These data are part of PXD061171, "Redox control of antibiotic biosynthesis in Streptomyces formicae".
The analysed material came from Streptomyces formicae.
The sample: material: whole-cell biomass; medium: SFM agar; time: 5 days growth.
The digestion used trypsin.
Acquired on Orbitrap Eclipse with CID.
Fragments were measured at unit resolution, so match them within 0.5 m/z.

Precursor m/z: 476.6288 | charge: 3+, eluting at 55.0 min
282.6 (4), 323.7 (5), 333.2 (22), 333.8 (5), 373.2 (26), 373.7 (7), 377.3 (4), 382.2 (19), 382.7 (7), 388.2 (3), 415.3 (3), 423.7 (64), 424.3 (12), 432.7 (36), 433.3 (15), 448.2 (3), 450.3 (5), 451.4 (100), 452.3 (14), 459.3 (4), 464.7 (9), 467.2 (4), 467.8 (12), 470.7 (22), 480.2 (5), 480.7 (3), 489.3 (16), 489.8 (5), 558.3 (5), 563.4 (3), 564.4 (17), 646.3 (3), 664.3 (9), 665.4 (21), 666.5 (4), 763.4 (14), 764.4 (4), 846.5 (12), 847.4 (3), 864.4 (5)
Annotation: {"451.4": "y1", "423.7": "b6-H2O++", "432.7": "b6++", "373.2": "b5-H2O++", "470.7": "p-H2O+++", "665.4": "y3", "382.2": "b5++", "564.4": "y2", "489.3": "b7++", "452.3": "y1 isotope", "763.4": "b5", "846.5": "b6-H2O", "467.8": "y6-H2O++", "664.3": "b4", "323.7": "b4-H2O++", "864.4": "b6", "666.5": "y3 isotope", "459.3": "b2-NH3", "646.3": "b4-H2O", "448.2": "a2", "563.4": "b3"}
Peptide call: [+304.2071]-GNSTVTLK[+304.2071] (prob. 99%)
Mods: a TMTpro tag on the N-terminus and a TMTpro tag on K8
Theoretical neutral mass: 1426.8641 Da
Share of listed intensity explained: 77%
Backbone bonds with an ion: 5 of 7
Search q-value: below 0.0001
Organism: Streptomyces formicae
Precursor neutral mass: 1426.865 Da